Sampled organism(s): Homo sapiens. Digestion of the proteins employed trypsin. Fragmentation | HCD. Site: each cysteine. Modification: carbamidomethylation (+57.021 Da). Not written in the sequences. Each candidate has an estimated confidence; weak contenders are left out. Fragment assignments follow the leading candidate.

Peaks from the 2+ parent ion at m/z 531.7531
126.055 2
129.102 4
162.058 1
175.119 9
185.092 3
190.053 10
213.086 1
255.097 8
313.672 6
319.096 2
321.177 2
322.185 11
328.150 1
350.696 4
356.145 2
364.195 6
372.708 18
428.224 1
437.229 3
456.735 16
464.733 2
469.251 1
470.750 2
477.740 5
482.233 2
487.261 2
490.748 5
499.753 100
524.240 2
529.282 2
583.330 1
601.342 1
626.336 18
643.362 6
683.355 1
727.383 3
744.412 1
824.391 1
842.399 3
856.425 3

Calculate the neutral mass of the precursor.
1061.492 Da = 2 × (m/z − 1.00728).

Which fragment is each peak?
175.12 (y(1)), 643.36 (y(5)), 322.19 (y(5)^2), 744.41 (y(6)), 372.71 (y(6)^2), 437.23 (y(7)^2), 190.05 (b(1)), 319.10 (b(2)), 529.28 (y(4)-NH3), 626.34 (y(5)-NH3), 313.67 (y(5)-NH3^2), 727.38 (y(6)-NH3), 364.20 (y(6)-NH3^2), 856.43 (y(7)-NH3), 428.22 (y(7)-H2O^2), 255.10 (b(2)-CH4SO), 356.15 (b(3)-CH4SO), 824.39 (b(7)-CH4SO), 162.06 (a(1)), 499.75 (parent-CH4SO^2), 328.15 (int ETP), 469.25 (int PSQR)

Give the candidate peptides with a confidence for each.
1. (+42.01)-M(+15.99)ETPSQRR	99%

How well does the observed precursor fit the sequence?
Calculated m/z 531.7535 implies an error of -0.7 ppm.

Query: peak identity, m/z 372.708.
The ion at m/z 372.708 is y(6)^2, corresponding to the last 6 residues (TPSQRR), charge 2+.